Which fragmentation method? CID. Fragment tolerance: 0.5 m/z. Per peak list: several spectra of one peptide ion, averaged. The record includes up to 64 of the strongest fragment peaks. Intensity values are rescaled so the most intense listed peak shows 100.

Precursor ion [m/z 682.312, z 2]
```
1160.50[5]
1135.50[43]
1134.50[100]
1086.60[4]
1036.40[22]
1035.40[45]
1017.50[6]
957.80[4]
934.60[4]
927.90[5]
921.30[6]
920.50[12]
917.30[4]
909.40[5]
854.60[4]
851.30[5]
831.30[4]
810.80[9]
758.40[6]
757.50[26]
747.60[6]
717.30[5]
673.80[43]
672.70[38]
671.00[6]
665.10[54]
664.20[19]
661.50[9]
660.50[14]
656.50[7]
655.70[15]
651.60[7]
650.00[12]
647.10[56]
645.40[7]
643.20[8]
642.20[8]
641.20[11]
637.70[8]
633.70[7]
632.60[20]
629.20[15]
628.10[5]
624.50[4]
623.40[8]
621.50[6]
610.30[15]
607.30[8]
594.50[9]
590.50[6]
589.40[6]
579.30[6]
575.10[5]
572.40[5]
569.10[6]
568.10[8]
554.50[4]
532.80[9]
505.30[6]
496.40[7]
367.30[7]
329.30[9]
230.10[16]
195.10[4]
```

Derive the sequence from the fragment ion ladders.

Precursor m/z = 682.312, charge = 2+, neutral mass = 1362.609 Da.

Reading the y ions from the C-terminus, with water plus a proton (19.018) as the start:
y(n) 367.30: +348.28 = residues left unassigned
y(n) 496.40: +129.10 = E
y(n) 610.30: +113.90 = N
y(n) 757.50: +147.20 = F
y(n) 920.50: +163.00 = Y
y(n) 1035.40: +114.90 = D
y(n) 1134.50: +99.10 = V
From the final y ion to the whole peptide (MH+): 229.12 = a gap, perhaps D + N, or K/Q + T

The b series is read from the N-terminus and starts from a proton (1.007):
b2 230.10: +229.09 = a gap, perhaps D + N, or K/Q + T
b3 329.30: +99.20 = V
b5 607.30: +278.00 = a gap, perhaps D + Y, or F + M, or M + M(+15.99)
b(n) 1160.50: +553.20 = residues left unassigned
From the last b ion up to MH+ less water: 185.11 = a gap, perhaps A + N, or G + K/Q

Across the two ladders, b 1160.50 to the complement of y 367.30: 163.18 = Y

From these steps alone: [gap 229.09]VDYFNEY[gap 185.11].

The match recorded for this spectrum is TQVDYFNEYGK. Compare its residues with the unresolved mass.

229.09: TQ, 229.106 by calculation
185.11: GK, 185.116 by calculation
Whole peptide: calculated 1362.609 Da, measured 1362.609.

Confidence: firm
Labelled peaks: 230.10 = b2; 329.30 = b3; 367.30 = y3; 496.40 = y4; 579.30 = a5; 589.40 = b5-H2O; 607.30 = b5; 610.30 = y5; 673.80 = parent-H2O++; 757.50 = y6; 758.40 = y6 13C; 851.30 = b7-NH3; 920.50 = y7; 1017.50 = y8-H2O; 1035.40 = y8; 1036.40 = y8 13C; 1134.50 = y9; 1135.50 = y9 13C; 1160.50 = b9